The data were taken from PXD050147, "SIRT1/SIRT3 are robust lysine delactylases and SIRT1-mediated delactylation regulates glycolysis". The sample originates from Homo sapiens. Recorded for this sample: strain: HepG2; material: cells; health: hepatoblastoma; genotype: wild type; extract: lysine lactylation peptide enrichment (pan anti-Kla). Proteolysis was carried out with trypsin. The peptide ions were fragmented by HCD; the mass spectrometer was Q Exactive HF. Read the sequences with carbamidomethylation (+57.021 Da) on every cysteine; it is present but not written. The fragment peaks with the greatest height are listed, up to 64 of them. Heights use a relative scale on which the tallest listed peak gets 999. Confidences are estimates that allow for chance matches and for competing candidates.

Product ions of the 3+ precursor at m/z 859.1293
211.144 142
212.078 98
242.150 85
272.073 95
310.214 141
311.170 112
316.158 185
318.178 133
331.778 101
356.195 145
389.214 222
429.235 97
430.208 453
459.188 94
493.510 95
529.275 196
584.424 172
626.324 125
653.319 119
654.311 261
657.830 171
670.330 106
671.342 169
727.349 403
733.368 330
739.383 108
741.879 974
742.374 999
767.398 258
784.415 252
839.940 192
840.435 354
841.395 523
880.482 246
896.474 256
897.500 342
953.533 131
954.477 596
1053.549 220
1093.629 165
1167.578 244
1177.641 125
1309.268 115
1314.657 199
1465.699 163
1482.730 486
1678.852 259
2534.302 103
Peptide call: LAGNSEVILPVPAFNVINGGSHAGNK (0.99)
Modified residues: none; Calculated monoisotopic mass: 2574.3554 Da; Precursor mass error: +4.1 ppm; Explained intensity: 86%; Backbone bonds with an ion: 15 of 25; Cleavage: one end was not made by the enzyme; Residues whose order the peaks leave open: L1-G3, S5-V7, P10-V11, P12-A13, G20-H22, G24-K26
Peaks accounted for:
211.14,LP internal
242.15,b3+
310.21,LPV internal
318.18,y3+
356.20,b4+
389.21,y4+
429.24,SEVI internal
430.21,PAFN internal
529.28,PAFNV internal
653.32,b7-H2O+
654.31,b7-NH3+
657.83,y13++
670.33,y7+
671.34,b7+
727.35,y8+
733.37,y15-NH3++
741.88,y15++
742.37,y15++ M+1
767.40,b8-NH3+
784.42,b8+
839.94,y17++
840.44,y17++ M+1
841.40,y9+
880.48,b9-NH3+
896.47,y18++
897.50,b9+
954.48,y10+
1053.55,y11+
1093.63,b11+
1167.58,y12+
1314.66,y13+
1465.70,y15-NH3+
1482.73,y15+
1678.85,y17+